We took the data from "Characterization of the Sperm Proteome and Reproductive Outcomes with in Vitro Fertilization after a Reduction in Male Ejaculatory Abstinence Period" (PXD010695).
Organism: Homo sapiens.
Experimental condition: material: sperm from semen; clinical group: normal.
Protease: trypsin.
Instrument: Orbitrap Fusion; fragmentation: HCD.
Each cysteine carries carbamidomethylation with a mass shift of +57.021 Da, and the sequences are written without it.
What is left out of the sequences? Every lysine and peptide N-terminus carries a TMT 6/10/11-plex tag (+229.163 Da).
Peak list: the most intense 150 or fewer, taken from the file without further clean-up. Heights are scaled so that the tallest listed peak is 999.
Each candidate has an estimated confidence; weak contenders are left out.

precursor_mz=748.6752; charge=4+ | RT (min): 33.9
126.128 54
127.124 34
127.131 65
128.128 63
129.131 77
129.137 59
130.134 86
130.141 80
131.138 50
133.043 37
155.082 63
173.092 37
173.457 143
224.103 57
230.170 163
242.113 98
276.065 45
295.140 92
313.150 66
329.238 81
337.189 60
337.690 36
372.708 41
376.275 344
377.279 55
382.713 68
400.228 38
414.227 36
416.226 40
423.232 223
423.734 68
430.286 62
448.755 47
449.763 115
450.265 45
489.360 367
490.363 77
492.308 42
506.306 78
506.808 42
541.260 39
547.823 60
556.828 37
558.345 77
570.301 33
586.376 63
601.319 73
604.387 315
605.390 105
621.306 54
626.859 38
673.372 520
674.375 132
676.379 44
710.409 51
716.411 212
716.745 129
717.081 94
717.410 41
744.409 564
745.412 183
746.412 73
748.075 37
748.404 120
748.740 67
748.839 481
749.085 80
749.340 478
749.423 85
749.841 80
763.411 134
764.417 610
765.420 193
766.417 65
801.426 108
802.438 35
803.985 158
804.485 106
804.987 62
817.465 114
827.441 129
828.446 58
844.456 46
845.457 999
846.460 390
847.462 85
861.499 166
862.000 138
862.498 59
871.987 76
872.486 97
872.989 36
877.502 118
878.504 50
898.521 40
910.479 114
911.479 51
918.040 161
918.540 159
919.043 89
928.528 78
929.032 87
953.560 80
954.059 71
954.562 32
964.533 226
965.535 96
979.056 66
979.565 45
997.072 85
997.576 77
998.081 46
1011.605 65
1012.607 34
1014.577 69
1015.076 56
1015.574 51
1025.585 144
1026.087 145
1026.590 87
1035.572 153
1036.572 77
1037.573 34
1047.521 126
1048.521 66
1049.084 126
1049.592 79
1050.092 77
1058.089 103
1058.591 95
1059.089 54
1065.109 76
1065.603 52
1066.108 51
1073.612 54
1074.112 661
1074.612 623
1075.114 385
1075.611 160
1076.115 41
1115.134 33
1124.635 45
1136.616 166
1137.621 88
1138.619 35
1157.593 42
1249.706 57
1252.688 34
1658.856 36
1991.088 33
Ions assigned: 126.13 is reporter | 127.12 is reporter | 127.13 is reporter | 128.13 is reporter | 129.13 is reporter | 129.14 is reporter | 130.13 is reporter | 130.14 is reporter | 131.14 is reporter | 133.04 is imm(C(cam)) | 155.08 is PG internal | 173.09 is AT internal | 224.10 is PGS-H2O internal | 230.17 is cleaved tag | 242.11 is PGS internal | 276.07 is CD internal | 313.15 is PGSA internal | 329.24 is b1 | 376.28 is y1 | 377.28 is y1 isotope | 382.71 is y4^2 | 430.29 is b2 | 489.36 is y2 | 490.36 is y2 isotope | 541.26 is PGSALD internal | 558.35 is b3 | 586.38 is y3-H2O | 604.39 is y3 | 605.39 is y3 isotope | 673.37 is b4 | 674.38 is b4 isotope | 716.41 is y16^3 | 716.75 is y16^3 isotope | 717.08 is y16^3 2nd isotope | 717.41 is y16^3 3rd isotope | 744.41 is b5 | 745.41 is b5 isotope | 746.41 is y4-H2O | 764.42 is y4 | 765.42 is y4 isotope | 766.42 is y4 2nd isotope | 803.99 is y10^2 | 804.49 is y10^2 isotope | 804.99 is y10^2 2nd isotope | 817.47 is a6 | 827.44 is b6-H2O | 828.45 is b6-H2O isotope | 845.46 is b6 | 846.46 is b6 isotope | 847.46 is b6 2nd isotope | 861.50 is y11^2 | 862.00 is y11^2 isotope | 862.50 is y11^2 2nd isotope | 871.99 is b13^2 | 872.49 is b13^2 isotope | 872.99 is b13^2 2nd isotope | 877.50 is y5 | 878.50 is y5 isotope | 918.04 is y12^2 | 918.54 is y12^2 isotope | 919.04 is y12^2 2nd isotope | 928.53 is b14^2 | 929.03 is b14^2 isotope | 953.56 is y13^2 | 954.06 is y13^2 isotope | 954.56 is y13^2 2nd isotope | 964.53 is y6 | 965.54 is y6 isotope | 979.06 is b15^2 | 979.57 is b15^2 isotope | 997.07 is y14^2 | 997.58 is y14^2 isotope | 998.08 is y14^2 2nd isotope | 1014.58 is b16^2 | 1015.08 is b16^2 isotope | 1015.57 is b16^2 2nd isotope | 1025.59 is y15^2 | 1026.09 is y15^2 isotope | 1026.59 is y15^2 2nd isotope | 1035.57 is y7 | 1036.57 is y7 isotope | 1037.57 is y7 2nd isotope | 1049.08 is b17-H2O^2 | 1049.59 is b17-H2O^2 isotope | 1050.09 is b17-H2O^2 2nd isotope | 1058.09 is b17^2 | 1058.59 is b17^2 isotope | 1059.09 is b17^2 2nd isotope | 1065.11 is y16-H2O^2 | 1065.60 is y16-H2O^2 isotope | 1066.11 is y16-H2O^2 2nd isotope | 1074.11 is y16^2 | 1074.61 is y16^2 isotope | 1075.11 is y16^2 2nd isotope | 1075.61 is y16^2 3rd isotope | 1124.64 is y17^2 | 1136.62 is y8 | 1137.62 is y8 isotope | 1138.62 is y8 2nd isotope | 1157.59 is b10 | 1249.71 is y9
Ranked matches:
- VTQDATPGSALDKITASLCDLK - firm
Mods: only the fixed ones
Monoisotopic mass: 2990.6567 Da
Bonds covered: 21 of 21
Source protein: Hydroxymethylglutaryl-CoA synthase, cytoplasmic (HMGCS1, Q01581)
Observed mass: 2990.672 Da